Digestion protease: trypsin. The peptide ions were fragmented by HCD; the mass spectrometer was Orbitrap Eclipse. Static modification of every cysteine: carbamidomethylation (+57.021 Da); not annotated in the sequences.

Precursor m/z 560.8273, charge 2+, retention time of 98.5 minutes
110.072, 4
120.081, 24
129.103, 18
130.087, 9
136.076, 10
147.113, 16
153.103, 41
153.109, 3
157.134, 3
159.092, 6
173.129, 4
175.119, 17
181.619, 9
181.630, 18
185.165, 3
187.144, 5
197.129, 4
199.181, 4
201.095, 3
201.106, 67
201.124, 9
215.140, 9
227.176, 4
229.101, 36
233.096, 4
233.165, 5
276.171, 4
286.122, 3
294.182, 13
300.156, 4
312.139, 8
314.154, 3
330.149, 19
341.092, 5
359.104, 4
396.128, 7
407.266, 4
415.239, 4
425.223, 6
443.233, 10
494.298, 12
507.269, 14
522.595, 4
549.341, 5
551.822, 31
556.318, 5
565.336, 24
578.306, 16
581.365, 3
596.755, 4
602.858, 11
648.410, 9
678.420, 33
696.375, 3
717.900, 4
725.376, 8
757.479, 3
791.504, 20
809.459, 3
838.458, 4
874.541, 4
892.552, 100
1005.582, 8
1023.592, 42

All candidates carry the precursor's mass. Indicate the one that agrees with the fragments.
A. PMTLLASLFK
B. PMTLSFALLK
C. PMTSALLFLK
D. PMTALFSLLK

A fits best. The matched b and y ions number 13 for A, 8 for B, 7 for C and 6 for D.

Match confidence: confident, 99%
Assignments: 147.113 y1+ | 294.182 y2+ | 407.266 y3+ | 494.298 y4+ | 565.336 y5+ | 678.420 y6+ | 791.504 y7+ | 892.552 y8+ | 1023.592 y9+ | 229.101 b2+ | 330.149 b3+ | 443.233 b4+ | 556.318 b5+ | 129.103 y1-H2O+ | 130.087 y1-NH3+ | 276.171 y2-H2O+ | 874.541 y8-H2O+ | 1005.582 y9-H2O+ | 312.139 b3-H2O+ | 425.223 b4-H2O+ | 696.375 b7-H2O+ | 809.459 b8-H2O+ | 201.106 a2+ | 415.239 a4+ | 551.822 precursor-H2O++ | 173.129 internal SL-CO | 187.144 internal TL-CO | 197.129 internal TL-H2O | 199.181 internal LL-CO | 201.124 internal SL | 215.140 internal TL | 227.176 internal LL | 233.096 internal MT | 120.081 immonium F